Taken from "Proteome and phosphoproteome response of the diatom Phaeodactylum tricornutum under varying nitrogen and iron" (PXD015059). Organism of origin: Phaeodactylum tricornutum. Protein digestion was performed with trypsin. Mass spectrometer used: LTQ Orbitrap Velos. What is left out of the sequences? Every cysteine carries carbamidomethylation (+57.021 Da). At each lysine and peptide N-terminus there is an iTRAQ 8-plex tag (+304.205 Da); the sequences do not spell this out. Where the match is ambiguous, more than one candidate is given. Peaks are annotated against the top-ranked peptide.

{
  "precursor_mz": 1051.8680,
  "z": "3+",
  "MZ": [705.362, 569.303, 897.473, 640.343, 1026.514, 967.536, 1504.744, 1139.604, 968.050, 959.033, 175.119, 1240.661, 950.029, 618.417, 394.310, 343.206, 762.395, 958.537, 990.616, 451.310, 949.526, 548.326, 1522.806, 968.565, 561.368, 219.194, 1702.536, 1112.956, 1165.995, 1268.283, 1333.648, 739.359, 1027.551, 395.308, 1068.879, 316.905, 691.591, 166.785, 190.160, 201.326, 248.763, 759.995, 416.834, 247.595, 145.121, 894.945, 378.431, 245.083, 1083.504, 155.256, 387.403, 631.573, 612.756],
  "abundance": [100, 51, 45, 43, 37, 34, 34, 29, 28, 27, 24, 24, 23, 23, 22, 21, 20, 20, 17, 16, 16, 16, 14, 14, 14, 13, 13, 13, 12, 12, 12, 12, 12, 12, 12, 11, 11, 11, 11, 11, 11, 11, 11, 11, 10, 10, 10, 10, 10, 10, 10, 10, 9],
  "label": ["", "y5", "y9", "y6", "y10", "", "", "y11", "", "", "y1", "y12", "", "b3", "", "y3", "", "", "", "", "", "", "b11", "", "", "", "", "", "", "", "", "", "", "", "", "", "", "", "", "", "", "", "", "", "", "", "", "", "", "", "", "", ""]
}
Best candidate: TVIENTFDNAIEDFTIEGSIAPEPAR (90%)
Modifications: only the fixed ones
Chemical formula: C132[13C]7H217N34[15N]O48
Theoretical neutral mass: 3152.5820 Da
Mass error: +0.0 ppm
Bond coverage: 10 of 25
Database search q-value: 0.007
Neutral mass: 3152.582 Da
Order taken from the database: T1-I3, E4-I11, E12-F14, G18-I20, P22-E23, P24-A25